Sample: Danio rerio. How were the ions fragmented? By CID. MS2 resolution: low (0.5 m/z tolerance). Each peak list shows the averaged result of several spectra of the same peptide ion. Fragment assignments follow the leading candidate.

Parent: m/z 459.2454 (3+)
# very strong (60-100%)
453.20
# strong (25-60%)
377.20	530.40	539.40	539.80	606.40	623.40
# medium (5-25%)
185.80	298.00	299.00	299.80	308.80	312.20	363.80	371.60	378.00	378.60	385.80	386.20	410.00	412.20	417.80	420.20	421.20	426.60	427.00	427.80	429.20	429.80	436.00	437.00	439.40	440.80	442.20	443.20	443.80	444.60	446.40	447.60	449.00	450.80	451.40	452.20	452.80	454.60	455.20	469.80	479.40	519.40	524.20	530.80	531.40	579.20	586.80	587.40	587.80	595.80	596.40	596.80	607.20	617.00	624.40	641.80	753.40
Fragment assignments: 420.20 y4+ | 519.40 y5+ +V | 606.40 y6+ +S | 753.40 y7+ +F | 377.20 y7++ | 427.00 y8++ +V | 539.40 y10++ +PQ | 595.80 y11++ +I | 524.20 b5+ | 623.40 b6+ +V | 312.20 b6++ | 385.80 b7++ +F | 429.20 b8++ +S | 453.20 precursor-H2O+++ | 624.40 b6+ 13C
Candidate sequences: {"ANIPQVFSVDASK": "secure, 99%"}
Mods: none; Calculated monoisotopic mass: 1374.7143 Da; Order taken from the database: A1-N2, P4-Q5, D10-K13